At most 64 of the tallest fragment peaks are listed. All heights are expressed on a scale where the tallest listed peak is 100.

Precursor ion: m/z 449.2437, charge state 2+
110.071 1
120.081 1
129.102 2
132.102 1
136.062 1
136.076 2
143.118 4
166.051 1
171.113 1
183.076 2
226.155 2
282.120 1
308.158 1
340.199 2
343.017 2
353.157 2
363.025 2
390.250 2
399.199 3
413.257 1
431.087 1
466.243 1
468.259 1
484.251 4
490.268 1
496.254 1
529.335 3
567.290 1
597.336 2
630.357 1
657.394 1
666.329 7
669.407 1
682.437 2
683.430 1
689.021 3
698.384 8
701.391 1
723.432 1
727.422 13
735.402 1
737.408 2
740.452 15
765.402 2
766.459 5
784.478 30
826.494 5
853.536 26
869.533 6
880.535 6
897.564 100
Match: AQTISGHAL (probable, 90%)
Formula: C38H64N12O13 | Share of listed intensity explained: 8% | Bond coverage: 5 of 8 | Source protein: Protein deacetylase HDAC6 (HDAC6, Q9UBN7) | Position in protein: 633-641
Fragment assignments:
mz,ion
110.071,immonium H
132.102,y1
183.076,b2-NH3
340.199,y3
466.243,y5-H2O
484.251,y5
597.336,y6
698.384,y7

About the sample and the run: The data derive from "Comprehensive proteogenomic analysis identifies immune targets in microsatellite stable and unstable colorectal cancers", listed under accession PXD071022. Material from Homo sapiens was analysed. Sample details: material: primary tumor tissue (colon); clinical group: gastrointestinal stromal tumor; extract: HLA class I peptides (W6/32 immunoprecipitation). The peptides were analyzed without enzymatic digestion. The peptides were measured on Orbitrap Ascend.